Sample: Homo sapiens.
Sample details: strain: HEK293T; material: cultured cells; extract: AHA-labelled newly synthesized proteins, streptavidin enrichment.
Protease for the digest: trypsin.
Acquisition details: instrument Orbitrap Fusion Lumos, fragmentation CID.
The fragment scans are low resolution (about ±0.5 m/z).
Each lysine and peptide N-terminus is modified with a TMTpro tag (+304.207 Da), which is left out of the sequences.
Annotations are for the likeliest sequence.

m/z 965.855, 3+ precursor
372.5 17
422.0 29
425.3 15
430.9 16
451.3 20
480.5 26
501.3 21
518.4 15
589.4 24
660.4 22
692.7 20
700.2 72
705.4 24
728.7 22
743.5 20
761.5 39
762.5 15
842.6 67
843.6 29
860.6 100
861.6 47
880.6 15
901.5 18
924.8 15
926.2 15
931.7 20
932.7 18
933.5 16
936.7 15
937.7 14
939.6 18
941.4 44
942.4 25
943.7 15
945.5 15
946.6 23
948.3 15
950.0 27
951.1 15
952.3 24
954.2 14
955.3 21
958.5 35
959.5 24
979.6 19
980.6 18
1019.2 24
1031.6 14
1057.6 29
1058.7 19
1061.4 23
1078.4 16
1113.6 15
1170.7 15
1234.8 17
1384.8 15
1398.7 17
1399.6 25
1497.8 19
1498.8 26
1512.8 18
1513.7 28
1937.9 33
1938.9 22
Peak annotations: y(5) 501.3, y(7) 705.4, y(9) 901.5, y(9)^2+ 451.3, y(10) 958.5, y(11) 1057.6, y(14) 1398.7, y(14)^2+ 700.2, y(15)^2+ 728.7, y(16) 1512.8, b(3) 518.4, b(4) 589.4, b(5) 660.4, b(6) 761.5, b(7) 860.6, b(14) 1497.8, y(10)-NH3 941.4, b(6)-H2O 743.5, b(7)-H2O 842.6, a(8) 931.7, b(6) isotope 762.5, b(7)-H2O isotope 843.6, b(7) isotope 861.6, y(10)-NH3 isotope 942.4, y(10) isotope 959.5, y(11) isotope 1058.7
Best candidate: AAAAATVVPPMVGGPPFVGPVGFGPGDR (high, 99%)
PTMs: only the fixed ones; Formula: C127[13C]7H208N32[15N]2O35S; Calculated mass: 2894.5438 Da; Explained intensity: 52%; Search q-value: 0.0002; Organism: Homo sapiens